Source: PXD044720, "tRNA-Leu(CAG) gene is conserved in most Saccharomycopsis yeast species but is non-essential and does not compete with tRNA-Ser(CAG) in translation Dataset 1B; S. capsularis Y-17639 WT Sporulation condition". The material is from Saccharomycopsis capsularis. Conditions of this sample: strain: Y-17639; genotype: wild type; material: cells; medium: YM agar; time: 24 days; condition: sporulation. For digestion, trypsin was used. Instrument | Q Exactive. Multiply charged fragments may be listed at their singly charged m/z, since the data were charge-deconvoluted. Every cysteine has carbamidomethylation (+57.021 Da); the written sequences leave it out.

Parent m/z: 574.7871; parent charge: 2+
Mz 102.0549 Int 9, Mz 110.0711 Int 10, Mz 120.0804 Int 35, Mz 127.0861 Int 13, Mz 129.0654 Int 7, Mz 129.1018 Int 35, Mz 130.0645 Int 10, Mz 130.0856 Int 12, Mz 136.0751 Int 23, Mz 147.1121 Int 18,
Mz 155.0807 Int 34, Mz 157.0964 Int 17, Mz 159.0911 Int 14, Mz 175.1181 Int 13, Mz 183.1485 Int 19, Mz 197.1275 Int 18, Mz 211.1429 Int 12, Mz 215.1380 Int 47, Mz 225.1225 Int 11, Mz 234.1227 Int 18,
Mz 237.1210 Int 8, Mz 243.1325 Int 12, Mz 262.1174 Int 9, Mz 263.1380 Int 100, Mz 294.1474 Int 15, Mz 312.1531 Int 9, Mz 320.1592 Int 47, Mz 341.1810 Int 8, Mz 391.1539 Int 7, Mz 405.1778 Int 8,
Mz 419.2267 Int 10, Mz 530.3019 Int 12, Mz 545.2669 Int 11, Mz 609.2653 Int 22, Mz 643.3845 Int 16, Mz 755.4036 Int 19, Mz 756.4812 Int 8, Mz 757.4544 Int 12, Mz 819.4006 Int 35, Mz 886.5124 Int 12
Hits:
1. ELSPLWEM(ox)K, 99%
Modifications: oxidation on M8
Molecular formula: C52H81N11O16S
Intensity explained: 37%
Cleavages seen: 5 of 8
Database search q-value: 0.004
Precursor neutral mass: 1147.560 Da
Assigned peaks:
Mz 102.0549 Int 9 "a1", Mz 110.0711 Int 10 "?", Mz 120.0804 Int 35 "?", Mz 127.0861 Int 13 "?", Mz 129.0654 Int 7 "?", Mz 129.1018 Int 35 "y1-H2O", Mz 130.0645 Int 10 "?", Mz 130.0856 Int 12 "y1-NH3", Mz 136.0751 Int 23 "?", Mz 147.1121 Int 18 "y1",
Mz 155.0807 Int 34 "?", Mz 157.0964 Int 17 "?", Mz 159.0911 Int 14 "Imm-W", Mz 175.1181 Int 13 "?", Mz 183.1485 Int 19 "?", Mz 197.1275 Int 18 "?", Mz 211.1429 Int 12 "?", Mz 215.1380 Int 47 "a2", Mz 225.1225 Int 11 "b2-H2O", Mz 234.1227 Int 18 "?",
Mz 237.1210 Int 8 "?", Mz 243.1325 Int 12 "b2", Mz 262.1174 Int 9 "?", Mz 263.1380 Int 100 "?", Mz 294.1474 Int 15 "y2", Mz 312.1531 Int 9 "b3-H2O", Mz 320.1592 Int 47 "?", Mz 341.1810 Int 8 "?", Mz 391.1539 Int 7 "?", Mz 405.1778 Int 8 "y3-H2O",
Mz 419.2267 Int 10 "?", Mz 530.3019 Int 12 "?", Mz 545.2669 Int 11 "y4-CH4SO", Mz 609.2653 Int 22 "y4", Mz 643.3845 Int 16 "?", Mz 755.4036 Int 19 "y6-CH4SO", Mz 756.4812 Int 8 "?", Mz 757.4544 Int 12 "?", Mz 819.4006 Int 35 "y6", Mz 886.5124 Int 12 "?"